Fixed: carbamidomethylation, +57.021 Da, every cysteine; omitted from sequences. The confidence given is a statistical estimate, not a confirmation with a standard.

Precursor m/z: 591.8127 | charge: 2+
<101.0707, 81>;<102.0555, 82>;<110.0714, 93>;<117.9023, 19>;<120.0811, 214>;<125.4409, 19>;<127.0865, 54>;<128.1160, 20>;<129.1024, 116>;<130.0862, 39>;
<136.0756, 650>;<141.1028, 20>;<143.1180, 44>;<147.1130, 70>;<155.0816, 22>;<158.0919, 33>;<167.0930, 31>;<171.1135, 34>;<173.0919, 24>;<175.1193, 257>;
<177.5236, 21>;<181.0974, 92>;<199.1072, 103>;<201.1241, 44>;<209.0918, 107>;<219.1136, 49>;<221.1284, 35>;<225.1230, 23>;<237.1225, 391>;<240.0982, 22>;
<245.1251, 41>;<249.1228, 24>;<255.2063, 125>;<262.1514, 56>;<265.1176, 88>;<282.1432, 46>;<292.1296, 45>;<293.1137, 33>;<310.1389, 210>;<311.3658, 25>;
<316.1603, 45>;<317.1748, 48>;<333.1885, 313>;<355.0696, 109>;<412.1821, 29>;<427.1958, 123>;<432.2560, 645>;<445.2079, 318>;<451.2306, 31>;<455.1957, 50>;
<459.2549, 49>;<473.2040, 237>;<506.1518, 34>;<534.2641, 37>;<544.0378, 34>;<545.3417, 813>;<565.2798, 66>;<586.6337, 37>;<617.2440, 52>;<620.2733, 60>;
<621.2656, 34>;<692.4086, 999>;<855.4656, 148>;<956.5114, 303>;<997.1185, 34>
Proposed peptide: EPTYFIVASR
Posterior probability: 0.99
Calculated mass: 1181.6081 Da | Mass error: +2.3 ppm | Backbone bonds with an ion: 8 of 9 | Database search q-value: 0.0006 | Protein: LD23292p (Mcr, Q9VLT3) | Protein positions: 129-138 | Observed mass: 1181.611 Da | Residues whose order the peaks leave open: E1-P2
Ions assigned:
175.1193 → y1
262.1514 → y2
333.1885 → y3
432.2560 → y4
545.3417 → y5
692.4086 → y6
855.4656 → y7
956.5114 → y8
158.0919 → y1-NH3
245.1251 → y2-NH3
316.1603 → y3-NH3
209.0918 → b2-H2O
310.1389 → b3-H2O
473.2040 → b4-H2O
620.2733 → b5-H2O
102.0555 → a1
199.1072 → a2
143.1180 → internal VA-CO
171.1135 → internal VA
237.1225 → internal TY-CO
265.1176 → internal TY
120.0811 → F immonium
136.0756 → Y immonium

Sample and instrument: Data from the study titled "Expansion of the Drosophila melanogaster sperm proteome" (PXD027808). Sample source (organism): Drosophila melanogaster. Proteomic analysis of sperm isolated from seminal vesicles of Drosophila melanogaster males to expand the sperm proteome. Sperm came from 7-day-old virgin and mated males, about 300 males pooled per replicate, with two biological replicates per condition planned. Recorded for this sample: strain: w1118; material: sperm from seminal vesicles; time: 7 days old; medium: cornmeal medium. The proteins had been digested by trypsin. Tandem mass spectra were obtained on Q Exactive.